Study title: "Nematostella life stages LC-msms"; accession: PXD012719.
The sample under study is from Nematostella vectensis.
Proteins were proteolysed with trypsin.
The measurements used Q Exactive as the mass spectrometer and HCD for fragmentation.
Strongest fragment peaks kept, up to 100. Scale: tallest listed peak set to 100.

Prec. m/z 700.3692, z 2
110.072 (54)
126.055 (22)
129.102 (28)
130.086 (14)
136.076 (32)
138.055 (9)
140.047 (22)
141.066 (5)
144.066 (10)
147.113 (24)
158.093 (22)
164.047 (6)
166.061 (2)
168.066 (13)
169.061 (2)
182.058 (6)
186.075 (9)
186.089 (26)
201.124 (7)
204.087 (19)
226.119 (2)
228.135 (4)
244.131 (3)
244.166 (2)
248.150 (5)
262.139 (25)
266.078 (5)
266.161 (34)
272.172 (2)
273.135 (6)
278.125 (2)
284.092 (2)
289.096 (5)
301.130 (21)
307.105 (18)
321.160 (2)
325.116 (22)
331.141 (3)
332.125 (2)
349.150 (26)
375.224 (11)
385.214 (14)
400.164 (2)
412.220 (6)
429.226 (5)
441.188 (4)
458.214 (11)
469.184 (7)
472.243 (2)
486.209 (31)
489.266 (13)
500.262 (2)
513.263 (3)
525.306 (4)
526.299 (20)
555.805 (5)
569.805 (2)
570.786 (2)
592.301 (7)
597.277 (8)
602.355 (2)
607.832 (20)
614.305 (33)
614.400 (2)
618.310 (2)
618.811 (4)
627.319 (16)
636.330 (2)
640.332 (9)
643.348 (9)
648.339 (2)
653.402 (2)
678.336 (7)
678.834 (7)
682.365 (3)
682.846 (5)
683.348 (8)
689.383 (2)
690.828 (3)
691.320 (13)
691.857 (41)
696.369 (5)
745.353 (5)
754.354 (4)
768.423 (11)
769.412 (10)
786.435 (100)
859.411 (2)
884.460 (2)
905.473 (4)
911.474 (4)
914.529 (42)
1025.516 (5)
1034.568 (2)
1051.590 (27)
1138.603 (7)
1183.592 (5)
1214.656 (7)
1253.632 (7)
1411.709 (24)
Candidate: NAYHKPSINLDK
Confidence in the match: confident
PTMs: none
Formula: C62H98N18O19
Precursor mass error: -1.2 ppm
Backbone bonds with an ion: 11 of 11
Protein match: Large ribosomal subunit protein uL15 (NEMVEDRAFT_v1g85854, A7RLF6)
Protein's organism: Nematostella vectensis
Order not fixed by the main ion series: none
Annotated peaks: 110.072 (imm H); 129.102 (y1-H2O); 130.086 (y1-NH3); 136.076 (imm Y); 147.113 (y1); 158.093 (a2); 169.061 (b2-NH3); 186.089 (b2); 201.124 (internal SI); 228.135 (internal IN); 244.131 (y2-H2O); 262.139 (y2); 266.161 (internal HK); 273.135 (internal YH-CO); 301.130 (internal YH); 321.160 (a3); 331.141 (b3-H2O); 332.125 (b3-NH3); 349.150 (b3); 375.224 (y3); 412.220 (internal PSIN); 429.226 (internal YHK); 458.214 (a4); 469.184 (b4-NH3); 472.243 (y4-NH3); 486.209 (b4); 489.266 (y4); 500.262 (internal AYHK); 513.263 (b9^2); 525.306 (internal PSINL); 526.299 (y9^2); 569.805 (b10^2); 597.277 (b5-NH3); 602.355 (y5); 607.832 (y10^2); 614.305 (b5); 618.310 (b11-H2O^2); 618.811 (b11-NH3^2); 627.319 (b11^2); 640.332 (internal PSINLD); 643.348 (y11^2); 689.383 (y6); 691.857 (prec-NH3^2); 768.423 (y7-H2O); 769.412 (y7-NH3); 786.435 (y7); 911.474 (b8); 914.529 (y8); 1025.516 (b9); 1034.568 (y9-NH3); 1051.590 (y9); 1138.603 (b10); 1214.656 (y10); 1253.632 (b11)